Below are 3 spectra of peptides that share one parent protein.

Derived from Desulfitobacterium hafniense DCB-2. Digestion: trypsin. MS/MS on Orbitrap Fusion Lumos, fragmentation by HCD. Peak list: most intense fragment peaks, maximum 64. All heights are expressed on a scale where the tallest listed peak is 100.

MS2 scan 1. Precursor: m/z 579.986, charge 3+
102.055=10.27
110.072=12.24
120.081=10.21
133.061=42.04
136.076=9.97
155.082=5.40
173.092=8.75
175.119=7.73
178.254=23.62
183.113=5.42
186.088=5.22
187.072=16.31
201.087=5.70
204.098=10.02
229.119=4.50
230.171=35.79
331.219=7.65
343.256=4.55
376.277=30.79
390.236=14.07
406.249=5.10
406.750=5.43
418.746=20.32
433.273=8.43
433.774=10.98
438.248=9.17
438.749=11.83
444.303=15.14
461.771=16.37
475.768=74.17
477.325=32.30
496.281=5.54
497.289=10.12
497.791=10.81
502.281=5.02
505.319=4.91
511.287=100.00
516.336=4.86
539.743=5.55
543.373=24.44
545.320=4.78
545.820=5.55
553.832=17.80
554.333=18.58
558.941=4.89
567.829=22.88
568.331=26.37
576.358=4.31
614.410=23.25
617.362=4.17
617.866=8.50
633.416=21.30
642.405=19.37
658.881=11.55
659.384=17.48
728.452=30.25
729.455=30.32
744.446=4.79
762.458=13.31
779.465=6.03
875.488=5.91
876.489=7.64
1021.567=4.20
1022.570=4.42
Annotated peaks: 133.061 is y1, 204.098 is y2, 343.256 is b1, 642.405 is b4, 779.465 is b5, 390.236 is b5^2, 418.746 is b6^2, 475.768 is b7^2, 1021.567 is b8, 511.287 is b8^2, 567.829 is b9^2, 617.362 is b10^2, 186.088 is y2-H2O, 187.072 is y2-NH3, 502.281 is b8-H2O^2, 658.881 is b11-H2O^2, 614.410 is a4, 102.055 is E immonium, 110.072 is H immonium, 230.171 is cleaved tag, 568.331 is b9^2 13C, 659.384 is b11-H2O^2 13C, 1022.570 is b8 13C
Leading candidate: [TMT6plex]-LIGEHGNAIVTAEAN, almost certain

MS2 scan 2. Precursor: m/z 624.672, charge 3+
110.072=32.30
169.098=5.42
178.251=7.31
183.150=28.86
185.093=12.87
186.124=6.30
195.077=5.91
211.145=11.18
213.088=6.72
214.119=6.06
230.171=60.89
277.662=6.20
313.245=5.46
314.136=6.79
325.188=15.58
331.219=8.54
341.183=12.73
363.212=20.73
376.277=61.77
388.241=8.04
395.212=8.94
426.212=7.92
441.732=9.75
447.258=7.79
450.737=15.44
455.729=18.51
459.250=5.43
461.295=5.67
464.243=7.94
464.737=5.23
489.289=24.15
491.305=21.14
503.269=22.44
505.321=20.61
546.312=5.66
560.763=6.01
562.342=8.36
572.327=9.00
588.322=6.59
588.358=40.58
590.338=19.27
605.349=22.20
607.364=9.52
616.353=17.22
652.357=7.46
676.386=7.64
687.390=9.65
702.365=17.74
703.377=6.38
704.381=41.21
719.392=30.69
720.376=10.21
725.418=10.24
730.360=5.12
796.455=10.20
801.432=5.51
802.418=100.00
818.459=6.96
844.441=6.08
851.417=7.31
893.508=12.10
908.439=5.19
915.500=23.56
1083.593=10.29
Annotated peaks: 376.277 is y1, 505.321 is y2, 652.357 is y3, 395.212 is y4^2, 503.269 is b3, 616.353 is b4, 687.390 is b5, 802.418 is b6, 915.500 is b7, 1083.593 is b9, 725.418 is y4-CH4SO, 363.212 is y4-CH4SO^2, 796.455 is y5-CH4SO, 893.508 is y6-CH4SO, 588.358 is a4, 110.072 is H immonium, 230.171 is cleaved tag
Leading candidate: [TMT6plex]-SGELADLPAHM[Oxidation]EK[TMT6plex], almost certain

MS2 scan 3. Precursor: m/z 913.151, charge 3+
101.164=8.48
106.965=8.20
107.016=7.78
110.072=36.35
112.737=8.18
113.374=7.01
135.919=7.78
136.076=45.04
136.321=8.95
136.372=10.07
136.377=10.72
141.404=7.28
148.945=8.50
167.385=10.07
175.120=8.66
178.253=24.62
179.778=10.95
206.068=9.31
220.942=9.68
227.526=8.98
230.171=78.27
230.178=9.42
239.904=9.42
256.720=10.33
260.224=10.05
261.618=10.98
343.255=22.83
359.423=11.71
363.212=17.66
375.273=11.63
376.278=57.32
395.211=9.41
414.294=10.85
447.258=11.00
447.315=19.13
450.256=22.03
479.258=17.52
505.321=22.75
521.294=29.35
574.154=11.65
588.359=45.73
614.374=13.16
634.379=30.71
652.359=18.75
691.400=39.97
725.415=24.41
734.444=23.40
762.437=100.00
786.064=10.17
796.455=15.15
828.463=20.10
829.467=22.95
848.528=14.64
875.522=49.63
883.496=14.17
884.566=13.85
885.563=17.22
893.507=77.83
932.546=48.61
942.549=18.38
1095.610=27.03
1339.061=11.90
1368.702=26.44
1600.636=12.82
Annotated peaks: 376.278 is y1, 505.321 is y2, 652.359 is y3, 395.211 is y4^2, 479.258 is y6^2, 450.256 is b2, 521.294 is b3, 634.379 is b4, 691.400 is b5, 762.437 is b6, 875.522 is b7, 932.546 is b8, 1095.610 is b9, 1368.702 is b12, 588.359 is y3-CH4SO, 725.415 is y4-CH4SO, 363.212 is y4-CH4SO^2, 796.455 is y5-CH4SO, 893.507 is y6-CH4SO, 447.258 is y6-CH4SO^2, 734.444 is a6, 110.072 is H immonium, 136.076 is Y immonium, 230.171 is cleaved tag
Leading candidate: [TMT6plex]-GYALGAIGYSGELADLPAHM[Oxidation]EK[TMT6plex], almost certain

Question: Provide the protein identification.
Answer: Methylthioribose-1-phosphate isomerase (mtnA, B8FRM1).

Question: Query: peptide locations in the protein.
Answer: GYALGAIGYSGELADLPAHMEK (56-77), SGELADLPAHMEK (65-77), LIGEHGNAIVTAEAN (136-150).

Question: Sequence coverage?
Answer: Residue count: 37 covered of 345 total (11%).